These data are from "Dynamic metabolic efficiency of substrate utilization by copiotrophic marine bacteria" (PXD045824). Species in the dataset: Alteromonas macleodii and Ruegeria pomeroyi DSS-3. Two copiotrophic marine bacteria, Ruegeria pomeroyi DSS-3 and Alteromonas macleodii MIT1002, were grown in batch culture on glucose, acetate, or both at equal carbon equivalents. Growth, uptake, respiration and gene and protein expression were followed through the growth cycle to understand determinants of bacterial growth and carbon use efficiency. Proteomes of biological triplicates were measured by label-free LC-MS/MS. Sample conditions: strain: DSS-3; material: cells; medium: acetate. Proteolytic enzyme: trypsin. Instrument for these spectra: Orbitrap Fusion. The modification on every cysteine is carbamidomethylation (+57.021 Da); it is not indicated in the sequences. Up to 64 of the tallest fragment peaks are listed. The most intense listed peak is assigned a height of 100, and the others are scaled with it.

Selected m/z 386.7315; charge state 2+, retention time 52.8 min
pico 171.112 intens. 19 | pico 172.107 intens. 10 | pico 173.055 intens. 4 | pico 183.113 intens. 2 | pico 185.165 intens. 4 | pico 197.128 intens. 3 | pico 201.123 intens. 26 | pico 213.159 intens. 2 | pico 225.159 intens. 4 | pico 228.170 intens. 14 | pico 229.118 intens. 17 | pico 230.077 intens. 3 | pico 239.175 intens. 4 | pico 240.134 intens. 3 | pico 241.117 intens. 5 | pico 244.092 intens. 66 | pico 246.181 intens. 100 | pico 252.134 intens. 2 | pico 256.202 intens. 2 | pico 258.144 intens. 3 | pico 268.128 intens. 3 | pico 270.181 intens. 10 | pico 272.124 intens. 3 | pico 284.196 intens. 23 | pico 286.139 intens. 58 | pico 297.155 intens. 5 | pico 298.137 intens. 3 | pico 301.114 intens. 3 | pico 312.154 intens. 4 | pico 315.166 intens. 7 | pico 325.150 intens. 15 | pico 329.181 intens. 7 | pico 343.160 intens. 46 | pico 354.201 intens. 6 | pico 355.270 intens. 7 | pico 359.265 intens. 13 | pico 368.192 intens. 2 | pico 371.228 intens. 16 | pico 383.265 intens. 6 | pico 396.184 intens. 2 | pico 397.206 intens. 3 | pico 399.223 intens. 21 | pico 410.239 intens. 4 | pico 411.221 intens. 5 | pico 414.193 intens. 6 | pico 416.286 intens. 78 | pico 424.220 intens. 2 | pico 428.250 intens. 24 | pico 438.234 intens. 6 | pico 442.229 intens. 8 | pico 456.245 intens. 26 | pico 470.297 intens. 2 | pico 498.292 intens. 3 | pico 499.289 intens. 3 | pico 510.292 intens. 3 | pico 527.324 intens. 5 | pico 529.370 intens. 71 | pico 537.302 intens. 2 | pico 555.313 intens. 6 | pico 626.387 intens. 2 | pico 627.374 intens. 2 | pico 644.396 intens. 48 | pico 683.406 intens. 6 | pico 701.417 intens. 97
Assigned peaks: 246.181 y2, 359.265 y3, 416.286 y4, 529.370 y5, 644.396 y6, 701.417 y7, 244.092 b3, 414.193 b5, 228.170 y2-H2O, 626.387 y6-H2O, 627.374 y6-NH3, 683.406 y7-H2O, 396.184 b5-H2O, 171.112 int LG, 173.055 int GD, 185.165 int IV-CO, 201.123 int DL-CO, 213.159 int IV, 229.118 int DL, 270.181 int GIV, 284.196 int LGI, 286.139 int GDL, 343.160 int GDLG, 383.265 int LGIV, 399.223 int DLGI
Best match: AGDLGIVK - high
Modifications: none
Error: -0.8 ppm
Bond coverage: 6 of 7
Observed mass: 771.448 Da
Order taken from the database: V7-K8